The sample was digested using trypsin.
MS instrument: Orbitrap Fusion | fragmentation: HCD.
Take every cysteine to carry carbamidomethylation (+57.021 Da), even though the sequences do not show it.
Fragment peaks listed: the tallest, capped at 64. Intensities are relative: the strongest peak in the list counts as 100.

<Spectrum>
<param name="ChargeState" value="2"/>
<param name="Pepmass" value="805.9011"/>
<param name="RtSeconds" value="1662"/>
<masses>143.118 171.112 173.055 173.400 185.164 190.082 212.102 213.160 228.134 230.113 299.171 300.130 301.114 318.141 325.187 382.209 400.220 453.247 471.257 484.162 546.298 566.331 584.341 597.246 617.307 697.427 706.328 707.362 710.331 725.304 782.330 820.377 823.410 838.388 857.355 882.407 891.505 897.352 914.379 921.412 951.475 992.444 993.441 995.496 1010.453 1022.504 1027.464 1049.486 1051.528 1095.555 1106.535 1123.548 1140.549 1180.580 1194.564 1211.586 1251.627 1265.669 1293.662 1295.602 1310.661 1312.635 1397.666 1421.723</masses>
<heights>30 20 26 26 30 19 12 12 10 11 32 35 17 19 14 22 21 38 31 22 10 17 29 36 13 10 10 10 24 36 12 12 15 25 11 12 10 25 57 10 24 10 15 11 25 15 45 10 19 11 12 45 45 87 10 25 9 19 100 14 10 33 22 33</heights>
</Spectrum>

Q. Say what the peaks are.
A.
  1293.662 b12
  1180.580 b11
  914.379 y8
  1027.464 y9
  1140.549 y10
  453.247 b5-H2O
  300.130 y3-H2O
  1421.723 b13
  1312.635 y12
  299.171 b3
  471.257 b5
  143.118 a2
  584.341 b6
  173.055 y2-NH3
  897.352 y8-NH3
  1211.586 y11
  484.162 int GHCE
  382.209 b4-H2O
  400.220 b4
  171.112 b2
  190.082 y2
  318.141 y3
  1051.528 b10
  1265.669 a12
  566.331 b6-H2O
  301.114 y3-NH3
  1295.602 y12-NH3
  212.102 int QT-H2O
  857.355 y7
  230.113 int QT
  697.427 b7
  891.505 b9
  1194.564 y11-NH3
  228.134 int VQ

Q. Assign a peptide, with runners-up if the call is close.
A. AVQTALIGHCELQGN
ID confidence: 99%

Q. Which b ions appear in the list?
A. b2, b3, b4, b5, b6, b7, b9, b10, b11, b12 and b13.